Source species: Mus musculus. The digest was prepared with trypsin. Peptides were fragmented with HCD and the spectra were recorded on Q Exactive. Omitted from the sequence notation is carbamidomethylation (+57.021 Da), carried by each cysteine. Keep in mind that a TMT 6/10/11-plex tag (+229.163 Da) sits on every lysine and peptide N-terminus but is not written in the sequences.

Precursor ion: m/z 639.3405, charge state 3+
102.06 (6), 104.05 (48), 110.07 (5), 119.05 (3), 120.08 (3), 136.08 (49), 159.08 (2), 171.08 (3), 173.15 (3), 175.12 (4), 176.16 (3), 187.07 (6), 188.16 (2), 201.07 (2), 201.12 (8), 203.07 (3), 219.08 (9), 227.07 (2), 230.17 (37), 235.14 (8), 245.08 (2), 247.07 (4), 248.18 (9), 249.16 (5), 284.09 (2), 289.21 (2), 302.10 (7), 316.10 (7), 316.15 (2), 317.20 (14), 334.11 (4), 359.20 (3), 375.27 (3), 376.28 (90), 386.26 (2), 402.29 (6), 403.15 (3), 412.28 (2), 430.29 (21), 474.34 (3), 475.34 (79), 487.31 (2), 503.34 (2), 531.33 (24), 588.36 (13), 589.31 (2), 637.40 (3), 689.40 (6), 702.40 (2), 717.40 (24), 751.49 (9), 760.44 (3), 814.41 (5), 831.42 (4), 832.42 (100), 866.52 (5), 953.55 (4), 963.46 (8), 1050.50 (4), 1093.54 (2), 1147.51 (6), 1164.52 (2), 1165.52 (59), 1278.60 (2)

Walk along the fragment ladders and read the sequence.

Taking the precursor at m/z 639.3405 with its charge of 3+, we get a neutral mass of 1915.000 Da.

From a start of water plus a proton (19.018), the y ions read from the C-terminal end:
y1 376.28: +357.26 = K(+229.16)
y2 475.34: +99.06 = V
y4 751.49: +276.15 = maybe L/I + Y; order not shown
y5 866.52: +115.03 = D
y6 953.55: +87.03 = S
From the final y ion to the full peptide (MH+): 962.46 = an unread stretch

b fragments, read from the N-terminus, starting with one proton (1.007):
b1 317.20: +316.19 = S with the terminal +229.16
b2 430.29: +113.09 = L/I
b3 531.33: +101.04 = T
b4 588.36: +57.03 = G
b5 717.40: +129.04 = E
b6 832.42: +115.02 = D
b7 963.46: +131.04 = M
b8 1050.50: +87.04 = S
b9 1165.52: +115.02 = D
b10 1278.60: +113.08 = L/I
Whole peptide (MH+, less water) minus the last b ion: 619.40 = an unread stretch

Joining the ladders at b 1278.60 and y 475.34: 163.07 = Y

The matched sequence, SITGEDMSDIYVK, has a theoretical mass of 1915.001 Da. Note that the steps do not separate L from I.

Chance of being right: 99%
Fragment annotation: E immonium = 102.06, M immonium = 104.05, Y immonium = 136.08, int(TG) = 159.08, int(GE) = 187.07, int(MS-H2O) = 201.07, int(SD) = 203.07, int(MS) = 219.08, int(ED-H2O) = 227.07, whole tag = 230.17, int(ED) = 245.08, int(DM) = 247.07, int(GED-H2O) = 284.09, a1 = 289.21, int(GED) = 302.10, int(DMS-H2O) = 316.10, int(SDI) = 316.15, b1 = 317.20, int(DMS) = 334.11, y1 = 376.28, a2 = 402.29, int(TGED) = 403.15, b2-H2O = 412.28, b2 = 430.29, y2 = 475.34, a3 = 503.34, b3 = 531.33, b4 = 588.36, a5 = 689.40, b5 = 717.40, y4 = 751.49, b6-H2O = 814.41, b6 = 832.42, y5 = 866.52, y6 = 953.55, b7 = 963.46, b8 = 1050.50, b9-H2O = 1147.51, b9 = 1165.52, b10 = 1278.60